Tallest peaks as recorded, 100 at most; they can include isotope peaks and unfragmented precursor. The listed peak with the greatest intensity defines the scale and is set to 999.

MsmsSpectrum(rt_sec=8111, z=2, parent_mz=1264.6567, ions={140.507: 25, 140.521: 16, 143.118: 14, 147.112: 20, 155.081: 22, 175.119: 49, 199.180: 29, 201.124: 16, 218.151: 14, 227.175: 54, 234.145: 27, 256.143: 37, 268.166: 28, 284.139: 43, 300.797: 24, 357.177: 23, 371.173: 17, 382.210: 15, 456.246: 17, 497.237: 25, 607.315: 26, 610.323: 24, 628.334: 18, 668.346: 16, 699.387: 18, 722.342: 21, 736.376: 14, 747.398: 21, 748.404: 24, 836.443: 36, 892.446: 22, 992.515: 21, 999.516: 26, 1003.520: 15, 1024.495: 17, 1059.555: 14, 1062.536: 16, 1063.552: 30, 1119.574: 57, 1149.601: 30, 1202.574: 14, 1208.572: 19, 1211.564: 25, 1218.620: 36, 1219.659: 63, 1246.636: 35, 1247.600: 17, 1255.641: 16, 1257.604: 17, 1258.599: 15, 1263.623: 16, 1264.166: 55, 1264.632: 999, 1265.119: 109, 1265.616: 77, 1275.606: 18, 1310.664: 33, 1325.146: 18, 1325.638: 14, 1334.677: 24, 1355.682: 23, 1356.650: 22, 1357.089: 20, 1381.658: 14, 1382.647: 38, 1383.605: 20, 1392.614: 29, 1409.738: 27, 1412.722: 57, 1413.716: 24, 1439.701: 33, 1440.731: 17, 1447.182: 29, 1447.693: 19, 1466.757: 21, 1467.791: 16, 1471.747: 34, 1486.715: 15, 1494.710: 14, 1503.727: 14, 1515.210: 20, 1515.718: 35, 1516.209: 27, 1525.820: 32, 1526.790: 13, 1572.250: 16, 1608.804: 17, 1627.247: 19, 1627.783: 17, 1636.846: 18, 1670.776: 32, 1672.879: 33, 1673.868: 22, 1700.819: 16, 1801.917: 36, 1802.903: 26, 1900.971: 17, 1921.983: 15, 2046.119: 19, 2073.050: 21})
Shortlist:
  LGADVTAVEFLGHVGGIGIDMEISK: high
Elemental formula: C112H182N28O36S; Mass error: -0.1 ppm; From protein: Dihydrolipoyl dehydrogenase, mitochondrial (Dld, Q6P6R2); Location: 235-259; Measured neutral mass: 2527.299 Da; Order taken from the database: L1-D4, T6-A7, G16-I17, G18-I19, M21-I23
Explained peaks: 143.118 = a2, 147.112 = y1, 234.145 = y2, 357.177 = b4, 456.246 = b5, 607.315 = y5, 610.323 = b7-H2O, 628.334 = b7, 722.342 = y6, 892.446 = y8, 1003.520 = b10, 1062.536 = y10, 1119.574 = y11, 1218.620 = y12, 1255.641 = precursor-H2O 2+, 1310.664 = b13, 1355.682 = y13, 1409.738 = b14, 1412.722 = y14, 1413.716 = y14 iso1, 1466.757 = b15, 1525.820 = y15, 1636.846 = b17, 1672.879 = y16, 1673.868 = y16 iso1, 1801.917 = y17, 1900.971 = y18, 1921.983 = b20, 2073.050 = y20

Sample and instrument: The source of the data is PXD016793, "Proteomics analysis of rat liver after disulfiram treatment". organism=Rattus norvegicus. Sample conditions: strain: Sprague-Dawley; material: liver; treatment: disulfiram; dose: 100 mg/kg body weight; medium: standard diet; time: 12 weeks. The digesting enzyme was trypsin. For these measurements the instrument was Q Exactive and fragmentation was done by HCD.